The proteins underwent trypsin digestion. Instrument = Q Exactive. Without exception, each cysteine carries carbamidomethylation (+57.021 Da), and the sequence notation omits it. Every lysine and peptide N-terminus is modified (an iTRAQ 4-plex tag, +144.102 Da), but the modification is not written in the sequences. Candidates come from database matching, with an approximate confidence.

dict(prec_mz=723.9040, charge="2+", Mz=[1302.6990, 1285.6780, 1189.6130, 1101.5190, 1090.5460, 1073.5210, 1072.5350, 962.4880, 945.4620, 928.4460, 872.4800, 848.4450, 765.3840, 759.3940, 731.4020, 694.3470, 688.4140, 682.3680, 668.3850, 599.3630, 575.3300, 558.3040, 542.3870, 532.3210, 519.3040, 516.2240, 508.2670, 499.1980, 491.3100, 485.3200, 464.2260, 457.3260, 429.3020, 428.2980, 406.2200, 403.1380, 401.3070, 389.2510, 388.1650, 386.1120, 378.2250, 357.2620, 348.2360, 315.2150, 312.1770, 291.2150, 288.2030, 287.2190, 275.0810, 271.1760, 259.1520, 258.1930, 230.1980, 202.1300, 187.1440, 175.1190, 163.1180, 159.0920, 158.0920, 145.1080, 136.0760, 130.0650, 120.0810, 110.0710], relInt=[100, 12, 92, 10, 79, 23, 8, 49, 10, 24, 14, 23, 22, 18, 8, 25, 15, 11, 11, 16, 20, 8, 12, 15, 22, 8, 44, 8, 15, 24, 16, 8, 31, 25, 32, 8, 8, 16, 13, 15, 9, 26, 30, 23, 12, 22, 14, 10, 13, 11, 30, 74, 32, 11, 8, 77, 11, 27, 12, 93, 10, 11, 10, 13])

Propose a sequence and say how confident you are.
LVQNCLWTLR - almost certain, 99%

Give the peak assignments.
175.1190: y1
288.2030: y2
389.2510: y3
575.3300: y4
688.4140: y5
848.4450: y6
962.4880: y7
1090.5460: y8
1189.6130: y9
258.1930: b1
357.2620: b2
485.3200: b3
599.3630: b4
759.3940: b5
872.4800: b6
158.0920: y1-NH3
271.1760: y2-NH3
558.3040: y4-NH3
945.4620: y7-NH3
1072.5350: y8-H2O
1073.5210: y8-NH3
230.1980: a1
457.3260: a3
731.4020: a5
275.0810: int(NC)
388.1650: int(NCL)
403.1380: int(QNC)
516.2240: int(QNCL)
159.0920: immonium W
145.1080: tag ion

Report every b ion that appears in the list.
b1, b2, b3, b4, b5 and b6.

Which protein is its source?
Junction plakoglobin (Jup, Q02257), residues 368 to 377; it is shared, with other genes numbering 1.

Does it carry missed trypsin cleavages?
None were missed.

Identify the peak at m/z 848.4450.
The ion observed at m/z 848.4450 is y6. It represents the last 6 residues (CLWTLR), charge 1+.